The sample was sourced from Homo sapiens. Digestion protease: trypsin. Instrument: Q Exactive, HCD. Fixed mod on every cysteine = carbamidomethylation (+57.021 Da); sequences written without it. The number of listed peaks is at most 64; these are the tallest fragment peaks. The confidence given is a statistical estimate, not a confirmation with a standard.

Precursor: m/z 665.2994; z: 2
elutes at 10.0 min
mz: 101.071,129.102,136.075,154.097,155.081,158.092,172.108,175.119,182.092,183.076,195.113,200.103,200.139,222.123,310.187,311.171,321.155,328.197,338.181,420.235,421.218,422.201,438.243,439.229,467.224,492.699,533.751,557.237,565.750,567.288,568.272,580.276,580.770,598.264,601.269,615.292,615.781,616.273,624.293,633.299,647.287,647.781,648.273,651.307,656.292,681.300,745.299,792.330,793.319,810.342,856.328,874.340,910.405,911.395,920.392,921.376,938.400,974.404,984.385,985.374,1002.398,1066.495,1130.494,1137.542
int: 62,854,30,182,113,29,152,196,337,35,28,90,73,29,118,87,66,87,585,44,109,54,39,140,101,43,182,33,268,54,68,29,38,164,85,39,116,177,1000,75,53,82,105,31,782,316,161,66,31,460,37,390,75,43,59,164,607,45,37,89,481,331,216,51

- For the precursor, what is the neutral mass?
  The expression (m/z − 1.00728) × 2 evaluates to 1328.584 Da.

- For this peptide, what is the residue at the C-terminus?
  Residue: arginine (R).

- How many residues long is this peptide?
  10 residues long.

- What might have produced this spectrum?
  QAKQEM(+15.99)MEYR
Certainty: 95%

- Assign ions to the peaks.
  y1 +R (175.119); y2 +Y (338.181); y3 +E (467.224); y4 +M (598.264); y5 +M(+15.99) (745.299); y6 +E (874.340); y7 +Q (1002.398); y8 +K (1130.494); y8++ (565.750); y9++ +A (601.269); b2 +QA (200.103); b3 +K (328.197); y1-NH3 (158.092); y2-NH3 (321.155); y5-CH4SO (681.300); y6-CH4SO (810.342); y6-H2O (856.328); y7-CH4SO (938.400); y7-H2O (984.385); y7-NH3 (985.374); y7-H2O++ (492.699); y8-CH4SO (1066.495); y8-CH4SO++ (533.751); y8-NH3++ (557.237); b2-H2O (182.092); b2-NH3 (183.076); b3-H2O (310.187); b3-NH3 (311.171); b4-H2O (438.243); b4-NH3 (439.229); b5-H2O (567.288); b5-NH3 (568.272); b8-H2O (974.404); a1 (101.071); a2 (172.108); prec-CH4SO++ (633.299); prec-H2O++ (656.292); int AK (200.139); immonium Y (136.075)

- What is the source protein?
  Desmin (DES, P17661), residues 316 to 325.

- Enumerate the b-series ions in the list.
  b2 and b3.